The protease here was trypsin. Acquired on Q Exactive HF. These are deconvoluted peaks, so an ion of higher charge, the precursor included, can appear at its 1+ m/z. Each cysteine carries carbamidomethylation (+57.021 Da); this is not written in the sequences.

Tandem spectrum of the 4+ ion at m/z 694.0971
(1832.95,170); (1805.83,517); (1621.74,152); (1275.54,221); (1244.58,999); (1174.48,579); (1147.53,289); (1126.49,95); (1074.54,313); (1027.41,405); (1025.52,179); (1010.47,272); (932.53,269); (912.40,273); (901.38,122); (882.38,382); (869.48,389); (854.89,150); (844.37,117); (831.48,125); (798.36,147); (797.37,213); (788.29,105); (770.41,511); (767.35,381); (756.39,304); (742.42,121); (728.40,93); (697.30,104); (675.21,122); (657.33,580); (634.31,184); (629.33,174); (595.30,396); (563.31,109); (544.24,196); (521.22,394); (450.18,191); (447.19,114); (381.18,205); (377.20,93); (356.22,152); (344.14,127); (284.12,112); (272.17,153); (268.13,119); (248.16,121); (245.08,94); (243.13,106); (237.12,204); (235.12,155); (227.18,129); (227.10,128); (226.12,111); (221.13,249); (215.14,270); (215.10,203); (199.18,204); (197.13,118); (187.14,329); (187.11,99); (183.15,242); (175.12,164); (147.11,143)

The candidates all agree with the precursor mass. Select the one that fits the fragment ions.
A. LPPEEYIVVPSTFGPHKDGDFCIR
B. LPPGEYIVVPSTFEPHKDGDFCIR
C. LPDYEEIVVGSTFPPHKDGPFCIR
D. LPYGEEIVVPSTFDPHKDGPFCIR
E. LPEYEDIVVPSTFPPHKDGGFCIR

Best fit: B
In terms of matched b and y ions, the counts are 7 for A, 13 for B, 2 for C, 2 for D and 2 for E.

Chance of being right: 0.99
Ion assignments:
175.12	y1
183.15	a2
284.12	int PGE
381.18	int PPGE
447.19	int PGEY
595.30	y4
629.33	a6
657.33	b6
767.35	y6
770.41	b7
854.89	y14++
869.48	b8
882.38	y7
1010.47	y8
1147.53	y9
1244.58	y10
1621.74	y13
1805.83	y15